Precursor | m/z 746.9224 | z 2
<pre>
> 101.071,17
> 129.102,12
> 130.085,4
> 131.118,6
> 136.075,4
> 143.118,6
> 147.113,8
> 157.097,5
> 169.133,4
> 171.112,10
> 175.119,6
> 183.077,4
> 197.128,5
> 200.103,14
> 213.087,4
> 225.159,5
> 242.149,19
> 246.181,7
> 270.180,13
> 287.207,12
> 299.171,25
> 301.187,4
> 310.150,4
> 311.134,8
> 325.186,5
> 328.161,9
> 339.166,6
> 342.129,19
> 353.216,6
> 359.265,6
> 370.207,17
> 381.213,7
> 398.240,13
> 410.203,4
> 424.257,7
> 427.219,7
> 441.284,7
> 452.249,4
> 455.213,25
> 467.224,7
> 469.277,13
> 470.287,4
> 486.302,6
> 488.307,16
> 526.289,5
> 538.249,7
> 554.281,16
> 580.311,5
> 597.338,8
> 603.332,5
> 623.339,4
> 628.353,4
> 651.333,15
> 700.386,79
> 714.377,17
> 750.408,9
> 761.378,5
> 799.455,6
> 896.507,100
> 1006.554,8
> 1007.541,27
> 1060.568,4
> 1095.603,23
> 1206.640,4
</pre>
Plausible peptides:
* VGLQAQPVPDEIVK (99%)
PTMs: none
Elemental formula: C67H113N17O21
Precursor mass error: +0.4 ppm
Share of listed intensity explained: 80%
Bonds covered: 12 of 13
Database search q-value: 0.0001
Protein's organism: Homo sapiens
Ion assignments: y8 at 896.507, y6 at 700.386, y9-NH3 at 1007.541, internal PDEI at 455.213, internal GLQ at 299.171, y10 at 1095.603, internal LQ at 242.149, internal PDE at 342.129, internal GLQA at 370.207, immonium Q at 101.071, internal PDEIV at 554.281, y4 at 488.307, internal PVPDEI at 651.333, internal QA at 200.103, b4 at 398.240, b3 at 270.180, b5 at 469.277, a2 at 129.102, internal GL at 171.112, internal QAQ at 328.161, y9-H2O at 1006.554, y1 at 147.113, b6 at 597.338, b4-NH3 at 381.213, internal PVPDE at 538.249, y2 at 246.181, a5 at 441.284, internal GL-CO at 143.118, y7 at 799.455, y3 at 359.265, b6-NH3 at 580.311, y5 at 603.332, internal QPV at 325.186, internal PV at 197.128, b2 at 157.097, internal PD at 213.087, y1-NH3 at 130.085, y11-NH3 at 1206.640, internal PV-CO at 169.133, b5-NH3 at 452.249

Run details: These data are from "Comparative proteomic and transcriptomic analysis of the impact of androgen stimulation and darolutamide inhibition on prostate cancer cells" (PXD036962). The sample comes from Homo sapiens. Conditions of this sample: strain: VCaP; material: prostate cancer cell line. Proteolysis was carried out with trypsin. Peptides were fragmented with HCD and the spectra were recorded on Q Exactive Plus.